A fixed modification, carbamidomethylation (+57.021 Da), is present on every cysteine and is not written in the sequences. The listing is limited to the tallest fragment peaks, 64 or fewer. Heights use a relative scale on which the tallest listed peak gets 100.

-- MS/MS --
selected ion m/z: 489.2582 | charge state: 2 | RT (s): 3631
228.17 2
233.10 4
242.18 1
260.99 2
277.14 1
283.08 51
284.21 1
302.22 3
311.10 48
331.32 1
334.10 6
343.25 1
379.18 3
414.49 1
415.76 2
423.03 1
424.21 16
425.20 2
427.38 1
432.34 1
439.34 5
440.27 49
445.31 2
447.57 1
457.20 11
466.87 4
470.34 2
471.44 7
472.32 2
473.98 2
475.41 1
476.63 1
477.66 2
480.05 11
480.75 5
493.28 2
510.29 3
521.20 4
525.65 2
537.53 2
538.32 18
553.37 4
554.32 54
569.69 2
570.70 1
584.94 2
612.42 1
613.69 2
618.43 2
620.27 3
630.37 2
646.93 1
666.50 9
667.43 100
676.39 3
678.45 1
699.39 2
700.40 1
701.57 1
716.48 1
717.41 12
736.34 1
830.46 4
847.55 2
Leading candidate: FYINPTGR(+10)
Probability correct: 0.99
Mods: a heavy SILAC label on R8
Chemical formula: C39[13C]6H66N8[15N]4O12
Calculated monoisotopic mass: 976.5006 Da
Precursor error: +1.3 ppm
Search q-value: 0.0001
Protein: S-adenosylmethionine synthase (metK, A6QHX0)
Species: Staphylococcus aureus
Precursor neutral mass: 976.502 Da
Marked peaks:
283.08,a2
311.10,b2
424.21,b3
425.20,b3+i
440.27,y4
480.05,parent-18^2
510.29,a4
521.20,b4-17
538.32,b4
554.32,y5
667.43,y6
830.46,y7

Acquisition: Species: Staphylococcus aureus subsp. aureus str. Newman. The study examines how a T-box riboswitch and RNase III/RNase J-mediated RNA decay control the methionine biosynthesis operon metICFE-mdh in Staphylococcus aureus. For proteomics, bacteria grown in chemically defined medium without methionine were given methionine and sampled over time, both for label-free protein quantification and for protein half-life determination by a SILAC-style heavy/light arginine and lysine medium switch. Proteins were subjected to digestion with trypsin. How were the ions fragmented? By CID. MS2 resolution: low (0.5 m/z tolerance).